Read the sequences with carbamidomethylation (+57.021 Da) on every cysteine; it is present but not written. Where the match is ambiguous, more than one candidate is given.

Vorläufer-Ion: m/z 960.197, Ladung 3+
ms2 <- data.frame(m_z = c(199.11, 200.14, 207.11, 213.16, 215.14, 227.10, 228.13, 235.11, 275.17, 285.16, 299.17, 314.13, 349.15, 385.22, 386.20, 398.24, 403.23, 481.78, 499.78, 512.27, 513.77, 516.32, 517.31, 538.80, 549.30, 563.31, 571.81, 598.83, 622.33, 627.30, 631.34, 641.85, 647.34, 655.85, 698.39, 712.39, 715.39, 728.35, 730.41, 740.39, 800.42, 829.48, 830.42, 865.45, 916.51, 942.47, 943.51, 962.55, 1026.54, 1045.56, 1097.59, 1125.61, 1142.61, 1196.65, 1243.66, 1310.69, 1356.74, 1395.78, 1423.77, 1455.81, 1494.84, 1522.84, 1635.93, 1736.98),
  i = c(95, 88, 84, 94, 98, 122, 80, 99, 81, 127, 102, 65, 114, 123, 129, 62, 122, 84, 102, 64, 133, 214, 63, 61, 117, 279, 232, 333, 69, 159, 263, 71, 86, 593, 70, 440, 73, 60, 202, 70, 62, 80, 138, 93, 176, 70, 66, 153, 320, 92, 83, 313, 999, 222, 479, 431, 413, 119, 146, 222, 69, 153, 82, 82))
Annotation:
* 275.17 = y(2)
* 403.23 = y(3)
* 516.32 = y(4)
* 631.34 = y(5)
* 730.41 = y(6)
* 829.48 = y(7)
* 916.51 = y(8)
* 1045.56 = y(9)
* 1142.61 = y(10)
* 571.81 = y(10)^2+
* 1243.66 = y(11)
* 622.33 = y(11)^2+
* 1356.74 = y(12)
* 1455.81 = y(13)
* 235.11 = b(2)
* 349.15 = b(3)
* 715.39 = b(6)
* 830.42 = b(7)
* 1026.54 = b(9)
* 513.77 = b(9)^2+
* 1125.61 = b(10)
* 563.31 = b(10)^2+
* 1196.65 = b(11)
* 598.83 = b(11)^2+
* 1310.69 = b(12)
* 655.85 = b(12)^2+
* 1423.77 = b(13)
* 712.39 = b(13)^2+
* 1522.84 = b(14)
* 1635.93 = b(15)
* 1736.98 = b(16)
* 385.22 = y(3)-18
* 386.20 = y(3)-17
* 647.34 = b(12)-17^2+
* 207.11 = a(2)
* 1395.78 = a(13)
* 1494.84 = a(14)
* 199.11 = internal TP
* 200.14 = internal NI-28
* 213.16 = internal IV
* 215.14 = internal IT
* 227.10 = internal PE
* 228.13 = internal NI
* 285.16 = internal VAN
* 299.17 = internal ANI
* 314.13 = internal PES
* 398.24 = internal VANI
* 512.27 = internal PESVV
* 627.30 = internal PESVVD
Suggested sequence: YANPLRDPVVANIVITPESVVDIQQK
Confidence: 0.99
Mods: none; Chemical formula: C129H212N34O40; Cleavages seen: 20 of 25; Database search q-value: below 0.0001; Neutral mass: 2877.569 Da; Residues the ladder does not order: Y1-A2, P4-R6, P8-V9, Q25-K26

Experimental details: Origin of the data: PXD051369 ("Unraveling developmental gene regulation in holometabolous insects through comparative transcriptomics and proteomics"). Organism of origin: Bombyx mori. Sample details: material: whole animal; time: pupa, day 3 post-pupation; stage: pupa. Enzymatic digestion was performed using trypsin. Spectra from Orbitrap Exploris 480, fragmentation method HCD.